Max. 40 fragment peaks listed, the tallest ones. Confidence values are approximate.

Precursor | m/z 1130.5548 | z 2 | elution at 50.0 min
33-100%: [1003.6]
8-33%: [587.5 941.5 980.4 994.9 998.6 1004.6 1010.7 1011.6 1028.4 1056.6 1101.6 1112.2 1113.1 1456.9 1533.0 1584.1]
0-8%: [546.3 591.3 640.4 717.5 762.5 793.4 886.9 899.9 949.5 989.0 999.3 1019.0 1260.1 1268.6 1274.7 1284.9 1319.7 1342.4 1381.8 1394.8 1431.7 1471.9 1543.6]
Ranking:
#1 AASNIIFSN(+0.98)GDLDPWAGGGIQR, more likely than not, 70%
Labelled peaks: 587.5 [y(6)]; 640.4 [y(7)-18]; 717.5 [b(7)]; 941.5 [y(9)]; 1056.6 [y(10)]; 1284.9 [y(12)]; 1319.7 [b(13)]; 1456.9 [y(14)]; 1543.6 [y(15)]

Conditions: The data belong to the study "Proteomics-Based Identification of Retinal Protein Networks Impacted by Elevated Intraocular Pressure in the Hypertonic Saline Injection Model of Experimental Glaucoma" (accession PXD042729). The sample comes from Rattus norvegicus. The study asks how elevated intraocular pressure changes the retina proteome in a rat model of glaucoma. Ocular hypertension was induced in male retired breeder Brown Norway rats by hypertonic saline injection into an episcleral vein, and retinae were collected three weeks later. These were compared with normotensive control retinae by label-free shotgun proteomics, with selected proteins verified by targeted PRM. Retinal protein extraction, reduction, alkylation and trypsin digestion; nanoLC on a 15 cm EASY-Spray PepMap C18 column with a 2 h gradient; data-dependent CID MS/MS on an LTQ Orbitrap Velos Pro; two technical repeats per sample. Sample details: strain: Brown Norway; material: retina; health: ocular hypertension; treatment: hypertonic saline episcleral vein injection; time: 3 weeks after ocular hypertension. Proteolysis was carried out with trypsin. The measurements were made on LTQ Orbitrap Velos. Fragment tolerance: 0.5 m/z.